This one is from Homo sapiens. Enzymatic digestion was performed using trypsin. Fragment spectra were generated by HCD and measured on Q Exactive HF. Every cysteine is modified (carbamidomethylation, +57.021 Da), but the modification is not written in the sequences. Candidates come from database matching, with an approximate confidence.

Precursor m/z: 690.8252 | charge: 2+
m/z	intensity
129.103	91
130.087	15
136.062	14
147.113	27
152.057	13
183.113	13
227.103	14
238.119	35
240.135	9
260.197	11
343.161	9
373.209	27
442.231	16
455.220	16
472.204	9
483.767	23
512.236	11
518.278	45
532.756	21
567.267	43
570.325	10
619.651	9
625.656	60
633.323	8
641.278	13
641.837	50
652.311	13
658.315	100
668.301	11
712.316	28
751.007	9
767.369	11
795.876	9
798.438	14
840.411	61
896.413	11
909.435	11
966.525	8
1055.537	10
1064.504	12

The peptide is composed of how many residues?
Length: 11 residues.

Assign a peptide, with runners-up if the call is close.
LNDELQS[Phospho]PEKK
ID confidence: 0.99
Alternative assignments: n/a

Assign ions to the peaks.
y1-H2O = 129.103; y1-NH3 = 130.087; y1 = 147.113; b3 = 343.161; b4 = 472.204; y5-H3PO4 = 570.325; prec-H3PO4(2+) = 641.837; y5 = 668.301; y9-H3PO4 = 1055.537